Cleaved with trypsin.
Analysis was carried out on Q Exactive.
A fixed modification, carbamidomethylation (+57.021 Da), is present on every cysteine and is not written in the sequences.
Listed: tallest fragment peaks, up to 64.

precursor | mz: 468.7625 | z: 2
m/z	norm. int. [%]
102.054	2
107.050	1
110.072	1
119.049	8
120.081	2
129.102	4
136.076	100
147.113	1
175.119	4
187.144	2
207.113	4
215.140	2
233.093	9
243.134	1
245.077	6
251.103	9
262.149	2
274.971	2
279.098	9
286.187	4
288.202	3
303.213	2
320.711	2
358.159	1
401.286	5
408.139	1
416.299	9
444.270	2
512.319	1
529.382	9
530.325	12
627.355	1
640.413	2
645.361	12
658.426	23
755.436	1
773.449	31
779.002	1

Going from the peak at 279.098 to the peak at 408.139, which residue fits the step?
Measured gap 129.041 versus residue mass 129.043: a match to glutamate (E).

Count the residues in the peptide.
Its length is 7 residues.

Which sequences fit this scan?
1. YDELLRK (secure, 99%)

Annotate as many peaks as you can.
102.054 imm. E; 129.102 y1-H2O; 136.076 imm. Y; 147.113 y1; 215.140 int(EL-CO); 243.134 int(EL); 245.077 int(DE); 251.103 a2; 279.098 b2; 286.187 y2-NH3; 303.213 y2; 320.711 y5-H2O^2+; 358.159 int(DEL); 408.139 b3; 416.299 y3; 512.319 int(ELLR); 529.382 y4; 640.413 y5-H2O; 658.426 y5; 755.436 y6-H2O; 773.449 y6

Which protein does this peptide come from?
Peptide ABC transporter substrate-binding protein (FUT82_11305, A0AAE6IUE4, Treponema phagedenis), residues 459 to 465; number of other genes with the same peptide: 1.

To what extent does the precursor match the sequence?
The theoretical m/z is 468.7611, which gives an error of +3.0 ppm.

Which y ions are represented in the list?
y1, y2, y3, y4, y5 and y6.